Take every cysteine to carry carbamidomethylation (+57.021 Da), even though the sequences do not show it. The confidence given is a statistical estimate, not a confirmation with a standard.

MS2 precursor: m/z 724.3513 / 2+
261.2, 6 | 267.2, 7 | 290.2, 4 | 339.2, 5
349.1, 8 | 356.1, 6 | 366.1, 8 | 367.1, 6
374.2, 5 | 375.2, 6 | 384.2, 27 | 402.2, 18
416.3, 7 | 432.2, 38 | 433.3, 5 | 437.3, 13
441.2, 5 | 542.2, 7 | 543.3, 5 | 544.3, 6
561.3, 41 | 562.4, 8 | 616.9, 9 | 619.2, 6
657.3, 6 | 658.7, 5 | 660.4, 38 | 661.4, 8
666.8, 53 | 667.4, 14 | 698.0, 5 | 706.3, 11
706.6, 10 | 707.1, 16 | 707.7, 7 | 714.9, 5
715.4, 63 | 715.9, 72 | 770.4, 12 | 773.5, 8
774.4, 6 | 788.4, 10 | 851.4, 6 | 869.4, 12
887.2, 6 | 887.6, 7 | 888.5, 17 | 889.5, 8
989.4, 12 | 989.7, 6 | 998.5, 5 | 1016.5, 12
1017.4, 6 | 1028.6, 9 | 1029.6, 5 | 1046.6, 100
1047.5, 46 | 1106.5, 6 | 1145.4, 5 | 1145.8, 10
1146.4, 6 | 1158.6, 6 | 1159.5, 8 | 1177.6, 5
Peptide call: GGTSVGTDIVEGNNK (99%)
Modified residues: none; Calculated monoisotopic mass: 1446.6951 Da; Protein match: Peptidase S53 domain-containing protein (AB1Y20_021266, A0AB34JK48); Protein positions: 477-491; Organism: Prymnesium parvum; Observed mass: 1446.688 Da
Annotation: 261.2 -> y2+, 375.2 -> y3+, 432.2 -> y4+, 561.3 -> y5+, 660.4 -> y6+, 773.5 -> y7+, 888.5 -> y8+, 989.4 -> y9+, 1046.6 -> y10+, 1145.8 -> y11+, 616.9 -> y12++, 667.4 -> y13++, 402.2 -> b5+, 788.4 -> b9+, 887.6 -> b10+, 1016.5 -> b11+, 544.3 -> y5-NH3+, 1028.6 -> y10-H2O+, 384.2 -> b5-H2O+, 441.2 -> b6-H2O+, 657.3 -> b8-H2O+, 770.4 -> b9-H2O+, 869.4 -> b10-H2O+, 998.5 -> b11-H2O+, 374.2 -> a5+, 715.4 -> prec-H2O++, 433.3 -> y4+ iso1, 562.4 -> y5+ iso1, 661.4 -> y6+ iso1, 889.5 -> y8+ iso1, 1017.4 -> b11+ iso1, 1047.5 -> y10+ iso1

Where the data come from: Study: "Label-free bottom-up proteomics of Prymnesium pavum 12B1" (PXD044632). Source species: Prymnesium parvum. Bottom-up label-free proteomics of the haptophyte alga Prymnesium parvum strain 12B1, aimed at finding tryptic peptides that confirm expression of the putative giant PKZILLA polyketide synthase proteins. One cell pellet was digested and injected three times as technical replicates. Cleavage enzyme: trypsin. Run on Orbitrap Fusion, fragmented with CID. MS2 resolution: low (0.5 m/z tolerance).